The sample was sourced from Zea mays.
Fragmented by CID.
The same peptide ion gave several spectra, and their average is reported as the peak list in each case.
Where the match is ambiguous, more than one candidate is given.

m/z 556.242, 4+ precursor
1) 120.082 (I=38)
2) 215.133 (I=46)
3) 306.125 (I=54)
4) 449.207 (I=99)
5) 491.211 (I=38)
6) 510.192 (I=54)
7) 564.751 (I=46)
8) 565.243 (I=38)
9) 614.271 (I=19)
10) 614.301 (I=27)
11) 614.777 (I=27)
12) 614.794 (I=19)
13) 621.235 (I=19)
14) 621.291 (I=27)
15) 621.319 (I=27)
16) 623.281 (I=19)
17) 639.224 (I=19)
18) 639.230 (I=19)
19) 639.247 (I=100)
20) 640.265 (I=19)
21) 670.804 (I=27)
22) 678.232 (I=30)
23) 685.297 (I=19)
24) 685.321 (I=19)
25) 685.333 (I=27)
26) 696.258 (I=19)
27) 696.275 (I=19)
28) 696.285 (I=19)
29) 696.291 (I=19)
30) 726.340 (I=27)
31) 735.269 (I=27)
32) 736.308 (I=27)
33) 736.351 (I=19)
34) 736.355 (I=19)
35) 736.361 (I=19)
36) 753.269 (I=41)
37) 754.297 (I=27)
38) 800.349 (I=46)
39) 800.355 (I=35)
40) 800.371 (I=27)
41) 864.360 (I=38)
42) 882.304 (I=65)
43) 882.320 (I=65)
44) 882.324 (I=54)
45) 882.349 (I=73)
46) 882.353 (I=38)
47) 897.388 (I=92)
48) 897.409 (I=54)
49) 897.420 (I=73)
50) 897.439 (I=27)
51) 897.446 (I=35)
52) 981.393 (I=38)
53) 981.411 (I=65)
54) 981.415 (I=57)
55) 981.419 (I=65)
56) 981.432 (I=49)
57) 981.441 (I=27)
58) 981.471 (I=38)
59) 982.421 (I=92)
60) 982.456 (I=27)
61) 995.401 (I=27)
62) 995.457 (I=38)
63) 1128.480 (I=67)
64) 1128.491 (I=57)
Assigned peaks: 1128.480 is y10; 981.411 is y9; 306.125 is b3-18; 510.192 is b5; 882.324 is b9; 564.751 is y10^2; 753.269 is b8; 120.082 is F immonium; 491.211 is y9^2; 565.243 is y10^2 13C; 678.232 is b7-18; 614.777 is y11^2 13C; 621.291 is y5; 670.804 is y12^2; 726.340 is y13-18^2; 735.269 is b8-18; 736.308 is y6; 995.401 is b10; 614.271 is y11^2; 621.235 is b6-18; 639.230 is b6; 696.258 is b7
ID: HADEGEGGEIVFGGMDSSHYK, probability 0.99
Mods: none; Molecular formula: C94H136N26O35S; Calculated monoisotopic mass: 2220.9382 Da; Backbone bonds with an ion: 10 of 20; Order not shown by the fragments: H1-G5, G13-M15, S17-K21